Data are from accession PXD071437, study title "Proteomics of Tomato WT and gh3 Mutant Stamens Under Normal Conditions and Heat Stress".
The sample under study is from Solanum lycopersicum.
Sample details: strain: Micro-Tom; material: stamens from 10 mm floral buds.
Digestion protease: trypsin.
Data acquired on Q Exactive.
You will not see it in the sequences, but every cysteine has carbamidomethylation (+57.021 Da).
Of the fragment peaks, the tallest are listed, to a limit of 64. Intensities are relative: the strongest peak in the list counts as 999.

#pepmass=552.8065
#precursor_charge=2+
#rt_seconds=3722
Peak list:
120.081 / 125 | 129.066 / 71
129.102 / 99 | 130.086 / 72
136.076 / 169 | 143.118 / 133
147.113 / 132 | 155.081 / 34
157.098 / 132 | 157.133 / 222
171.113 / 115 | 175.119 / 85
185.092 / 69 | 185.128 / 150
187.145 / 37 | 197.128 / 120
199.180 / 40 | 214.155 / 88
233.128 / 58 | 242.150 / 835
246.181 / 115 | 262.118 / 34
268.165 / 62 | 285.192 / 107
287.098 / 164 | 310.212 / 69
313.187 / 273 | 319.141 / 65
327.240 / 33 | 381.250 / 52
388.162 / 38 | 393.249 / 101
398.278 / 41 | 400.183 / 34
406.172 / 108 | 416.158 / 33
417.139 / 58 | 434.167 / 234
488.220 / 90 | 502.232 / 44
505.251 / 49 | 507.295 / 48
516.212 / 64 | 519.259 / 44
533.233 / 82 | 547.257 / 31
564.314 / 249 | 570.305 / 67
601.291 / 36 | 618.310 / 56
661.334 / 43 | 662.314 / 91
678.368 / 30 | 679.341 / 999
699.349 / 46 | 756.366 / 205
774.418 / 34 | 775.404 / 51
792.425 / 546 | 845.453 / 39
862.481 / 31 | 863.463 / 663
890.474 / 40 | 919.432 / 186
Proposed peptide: AGIALN[Deamidated]GNFVK (prob. 99%)
Modifications: deamidation on N6 | Mass error: +0.8 ppm | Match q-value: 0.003 | From protein: Glyceraldehyde-3-phosphate dehydrogenase (LOC101249641, A0A3Q7G9D1) | Protein's organism: Solanum lycopersicum | Observed mass: 1103.598 Da
Peak identities: y1 (147.113), y2 (246.181), y3 (393.249), y4 (507.295), y5 (564.314), y6 (679.341), y7 (792.425), y8 (863.463), b2 (129.066), b3 (242.150), b4 (313.187), y1-18 (129.102), y1-17 (130.086), y6-17 (662.314), y7-17 (775.404), a3 (214.155), a4 (285.192), internal GI-28 (143.118), internal IA-28 (157.133), internal GI (171.113), internal IA (185.128), internal NF (262.118), internal N[Deamidated]GN (287.098), internal GNF (319.141), internal LN[Deamidated]GN (400.183), internal N[Deamidated]GNF (434.167), immonium F (120.081)